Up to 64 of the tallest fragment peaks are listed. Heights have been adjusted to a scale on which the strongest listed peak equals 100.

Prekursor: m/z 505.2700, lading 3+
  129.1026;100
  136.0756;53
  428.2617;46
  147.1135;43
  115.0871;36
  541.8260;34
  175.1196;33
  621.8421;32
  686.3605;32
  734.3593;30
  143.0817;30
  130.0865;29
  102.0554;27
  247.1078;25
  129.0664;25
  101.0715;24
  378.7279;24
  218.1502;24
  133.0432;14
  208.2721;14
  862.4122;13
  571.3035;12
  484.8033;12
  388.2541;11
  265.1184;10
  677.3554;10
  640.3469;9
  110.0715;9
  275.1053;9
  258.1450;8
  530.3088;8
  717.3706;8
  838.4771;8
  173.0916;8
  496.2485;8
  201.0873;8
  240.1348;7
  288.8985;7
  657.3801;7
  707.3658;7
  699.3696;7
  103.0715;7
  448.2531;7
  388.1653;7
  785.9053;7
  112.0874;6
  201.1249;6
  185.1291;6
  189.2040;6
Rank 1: AAEC(cam)NIVVTQPRR
ID confidence: 0.99
Formula: C62H108N22O20S
Theoretical neutral mass: 1512.7831 Da
Error: +3.3 ppm
Bond coverage: 8 of 12
Taxon: Homo sapiens
Order not fixed by the main ion series: T9-R12
Labelled peaks: 101.0715 (imm(Q)); 102.0554 (imm(E)); 112.0874 (imm(R-17)); 115.0871 (a2); 133.0432 (imm(C(cam))); 143.0817 (b2); 175.1196 (y1); 378.7279 (y6^2+); 388.1653 (internal-C(cam)NI); 428.2617 (y7^2+); 484.8033 (y8^2+); 541.8260 (y9^2+); 621.8421 (y10^2+); 640.3469 (y5-17); 657.3801 (y5); 677.3554 (y11-18^2+); 686.3605 (y11^2+)

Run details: The biological material was derived from Homo sapiens. The study asks whether proteolytic degradation of podocyte cytoskeletal proteins in kidneys donated after brain death relates to post-transplant graft dysfunction. Pooled donor kidney biopsies from suboptimal and good outcome groups were separated by SDS-PAGE, and gel lanes were cut into slices for protein topography and migration analysis (PROTOMAP). Each pool was run in two aliquot lanes. Sample conditions: run type: fraction series; material: kidney cortex biopsy, pooled; fraction: gel slice 06. The proteins were cleaved with trypsin. Instrument used: Q Exactive HF.